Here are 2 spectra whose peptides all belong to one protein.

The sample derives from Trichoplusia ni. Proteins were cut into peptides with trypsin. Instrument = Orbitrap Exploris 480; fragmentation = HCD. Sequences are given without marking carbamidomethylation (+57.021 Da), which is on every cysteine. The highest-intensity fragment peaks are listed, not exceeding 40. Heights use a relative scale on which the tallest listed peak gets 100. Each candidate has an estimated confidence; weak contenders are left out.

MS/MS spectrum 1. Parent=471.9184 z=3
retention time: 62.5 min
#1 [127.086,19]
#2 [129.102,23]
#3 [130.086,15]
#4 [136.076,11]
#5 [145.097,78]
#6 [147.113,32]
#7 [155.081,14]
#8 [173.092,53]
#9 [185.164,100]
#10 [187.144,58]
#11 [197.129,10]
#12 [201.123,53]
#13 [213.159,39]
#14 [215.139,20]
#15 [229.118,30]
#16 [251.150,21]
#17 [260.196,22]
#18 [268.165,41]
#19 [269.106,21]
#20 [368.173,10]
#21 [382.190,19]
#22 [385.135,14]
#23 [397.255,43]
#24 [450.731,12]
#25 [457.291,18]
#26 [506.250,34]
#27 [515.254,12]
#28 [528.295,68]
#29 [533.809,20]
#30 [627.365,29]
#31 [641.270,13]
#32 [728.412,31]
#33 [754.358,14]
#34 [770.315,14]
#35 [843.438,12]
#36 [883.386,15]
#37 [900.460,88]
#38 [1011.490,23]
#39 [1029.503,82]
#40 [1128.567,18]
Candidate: ATLVEGDTVMHLK [high, 99%]
Fragment annotation:
#1 [127.086,19] [?]
#2 [129.102,23] [y(1)-H2O]
#3 [130.086,15] [y(1)-NH3]
#4 [136.076,11] [?]
#5 [145.097,78] [a(2)]
#6 [147.113,32] [y(1)]
#7 [155.081,14] [b(2)-H2O]
#8 [173.092,53] [b(2)]
#9 [185.164,100] [int(LV-CO)]
#10 [187.144,58] [int(TL-CO)]
#11 [197.129,10] [int(TL-H2O)]
#12 [201.123,53] [int(TV)]
#13 [213.159,39] [int(LV)]
#14 [215.139,20] [int(TL)]
#15 [229.118,30] [int(VE)]
#16 [251.150,21] [int(HL)]
#17 [260.196,22] [y(2)]
#18 [268.165,41] [b(3)-H2O]
#19 [269.106,21] [int(MH)]
#20 [368.173,10] [int(VMH)]
#21 [382.190,19] [int(MHL)]
#22 [385.135,14] [?]
#23 [397.255,43] [y(3)]
#24 [450.731,12] [y(8) 2+]
#25 [457.291,18] [?]
#26 [506.250,34] [y(9)-H2O 2+]
#27 [515.254,12] [y(9) 2+]
#28 [528.295,68] [y(4)]
#29 [533.809,20] [?]
#30 [627.365,29] [y(5)]
#31 [641.270,13] [?]
#32 [728.412,31] [y(6)]
#33 [754.358,14] [?]
#34 [770.315,14] [?]
#35 [843.438,12] [y(7)]
#36 [883.386,15] [?]
#37 [900.460,88] [y(8)]
#38 [1011.490,23] [y(9)-H2O]
#39 [1029.503,82] [y(9)]
#40 [1128.567,18] [y(10)]

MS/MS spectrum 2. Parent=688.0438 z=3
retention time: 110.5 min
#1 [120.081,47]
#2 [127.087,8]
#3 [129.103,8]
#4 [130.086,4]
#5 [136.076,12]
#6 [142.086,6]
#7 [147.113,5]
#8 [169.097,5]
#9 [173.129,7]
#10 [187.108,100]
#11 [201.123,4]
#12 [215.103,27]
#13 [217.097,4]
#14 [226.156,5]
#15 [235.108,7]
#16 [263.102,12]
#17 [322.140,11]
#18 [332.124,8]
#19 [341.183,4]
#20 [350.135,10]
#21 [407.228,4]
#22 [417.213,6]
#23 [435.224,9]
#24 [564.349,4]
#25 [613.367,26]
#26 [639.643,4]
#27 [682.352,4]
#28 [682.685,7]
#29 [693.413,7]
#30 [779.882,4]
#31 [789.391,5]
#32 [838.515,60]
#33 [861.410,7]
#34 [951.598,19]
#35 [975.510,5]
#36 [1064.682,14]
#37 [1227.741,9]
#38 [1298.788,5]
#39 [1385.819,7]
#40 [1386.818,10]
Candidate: DVFDSISAYIIPKPQIQK [high, 99%]
Fragment annotation:
#1 [120.081,47] [imm(F)]
#2 [127.087,8] [?]
#3 [129.103,8] [y(1)-H2O]
#4 [130.086,4] [y(1)-NH3]
#5 [136.076,12] [imm(Y)]
#6 [142.086,6] [?]
#7 [147.113,5] [y(1)]
#8 [169.097,5] [?]
#9 [173.129,7] [int(SI-CO)]
#10 [187.108,100] [a(2)]
#11 [201.123,4] [int(SI)]
#12 [215.103,27] [b(2)]
#13 [217.097,4] [?]
#14 [226.156,5] [int(PK)]
#15 [235.108,7] [int(AY)]
#16 [263.102,12] [int(FD)]
#17 [322.140,11] [int(SAY)]
#18 [332.124,8] [int(FDS-H2O)]
#19 [341.183,4] [?]
#20 [350.135,10] [int(FDS)]
#21 [407.228,4] [?]
#22 [417.213,6] [?]
#23 [435.224,9] [int(ISAY)]
#24 [564.349,4] [int(PKPQI)]
#25 [613.367,26] [y(5)]
#26 [639.643,4] [?]
#27 [682.352,4] [?]
#28 [682.685,7] [?]
#29 [693.413,7] [y(12) 2+]
#30 [779.882,4] [?]
#31 [789.391,5] [?]
#32 [838.515,60] [y(7)]
#33 [861.410,7] [?]
#34 [951.598,19] [y(8)]
#35 [975.510,5] [?]
#36 [1064.682,14] [y(9)]
#37 [1227.741,9] [y(10)]
#38 [1298.788,5] [y(11)]
#39 [1385.819,7] [y(12)]
#40 [1386.818,10] [y(12) isotope]

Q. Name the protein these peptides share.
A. GATOR complex protein NPRL2-like (LOC113504071, A0A7E5WMI3).

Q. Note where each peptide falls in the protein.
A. DVFDSISAYIIPKPQIQK (73-90), ATLVEGDTVMHLK (181-193).

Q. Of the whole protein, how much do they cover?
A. Residues covered: 31; residues in the protein: 463; coverage: 7%.